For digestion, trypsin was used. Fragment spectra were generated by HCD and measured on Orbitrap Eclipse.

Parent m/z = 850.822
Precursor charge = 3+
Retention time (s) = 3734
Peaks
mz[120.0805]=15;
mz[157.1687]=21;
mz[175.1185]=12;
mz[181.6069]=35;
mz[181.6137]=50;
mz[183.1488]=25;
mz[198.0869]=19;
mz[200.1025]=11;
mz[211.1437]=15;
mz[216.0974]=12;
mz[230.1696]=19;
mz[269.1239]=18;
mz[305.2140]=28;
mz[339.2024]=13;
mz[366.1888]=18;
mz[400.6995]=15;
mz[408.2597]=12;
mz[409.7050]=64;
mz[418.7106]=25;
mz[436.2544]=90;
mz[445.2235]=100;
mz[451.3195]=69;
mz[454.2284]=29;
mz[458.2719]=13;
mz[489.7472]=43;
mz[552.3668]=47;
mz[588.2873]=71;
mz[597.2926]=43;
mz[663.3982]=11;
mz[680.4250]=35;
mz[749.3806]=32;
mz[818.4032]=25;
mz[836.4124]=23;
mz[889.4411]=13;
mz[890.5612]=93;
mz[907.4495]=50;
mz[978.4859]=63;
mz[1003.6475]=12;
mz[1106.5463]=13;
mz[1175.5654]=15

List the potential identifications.
(tmtpro)-MPSESAAQSLAVALPLQTK(tmtpro), probability 99%

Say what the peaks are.
183.1488 → LP-CO internal
198.0869 → QS-H2O internal
200.1025 → AQ internal
211.1437 → LP internal
216.0974 → QS internal
305.2140 → tag ion
339.2024 → PLQ internal
408.2597 → a1
436.2544 → b1
451.3195 → y1
552.3668 → y2
663.3982 → y3-NH3
680.4250 → y3
749.3806 → b4
818.4032 → b5-H2O
836.4124 → b5
889.4411 → b6-H2O
890.5612 → y5
907.4495 → b6
978.4859 → b7
1003.6475 → y6
1106.5463 → b8
1175.5654 → b9-H2O

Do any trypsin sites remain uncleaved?
No missed cleavages.

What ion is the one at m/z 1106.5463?
m/z: 1106.5463 | Ion: b8 | Description: the first 8 residues (MPSESAAQ), charge 1+